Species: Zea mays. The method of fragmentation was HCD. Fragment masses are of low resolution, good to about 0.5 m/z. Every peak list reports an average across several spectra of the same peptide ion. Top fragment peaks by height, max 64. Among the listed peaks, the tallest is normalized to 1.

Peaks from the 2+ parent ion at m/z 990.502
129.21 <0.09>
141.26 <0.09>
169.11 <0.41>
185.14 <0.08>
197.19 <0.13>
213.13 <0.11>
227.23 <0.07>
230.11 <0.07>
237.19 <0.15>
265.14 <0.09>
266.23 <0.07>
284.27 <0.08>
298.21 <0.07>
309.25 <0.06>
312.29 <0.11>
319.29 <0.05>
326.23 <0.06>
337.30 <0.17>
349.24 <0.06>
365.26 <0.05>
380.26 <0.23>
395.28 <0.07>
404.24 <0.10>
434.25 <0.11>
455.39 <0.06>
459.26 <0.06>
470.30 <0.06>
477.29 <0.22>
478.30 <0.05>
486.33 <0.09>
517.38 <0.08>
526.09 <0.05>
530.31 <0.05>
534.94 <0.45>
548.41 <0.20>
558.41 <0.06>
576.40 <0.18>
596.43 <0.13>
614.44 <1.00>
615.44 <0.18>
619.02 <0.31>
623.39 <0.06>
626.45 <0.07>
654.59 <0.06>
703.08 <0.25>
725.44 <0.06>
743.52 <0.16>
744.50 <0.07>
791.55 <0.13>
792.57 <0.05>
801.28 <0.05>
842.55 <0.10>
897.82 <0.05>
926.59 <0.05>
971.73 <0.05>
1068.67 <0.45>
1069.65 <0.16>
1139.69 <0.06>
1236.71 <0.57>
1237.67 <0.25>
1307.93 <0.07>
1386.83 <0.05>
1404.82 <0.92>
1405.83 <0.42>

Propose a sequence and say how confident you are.
TYDPVPAPAPEVEPPATTK
Reliability: 99%

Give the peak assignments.
y6 614.44; y14 1404.82; y12 1236.71; y10 1068.67; y10^2 534.94; y14 iso1 1405.83; y12^2 619.02; y14^2 703.08; b3 380.26; b4 477.29; a5 548.41; b5 576.40; y6 iso1 615.44; y7 743.52; y10 iso1 1069.65; a2 237.19; y6-18 596.43; y8 842.55; y1-18 129.21; y9^2 486.33; b2 265.14; y5 517.38; y11 1139.69; y13^2 654.59; y7-18 725.44; b4-18 459.26; b5-18 558.41; y3 349.24; b4 iso1 478.30; y9 971.73; y14-18 1386.83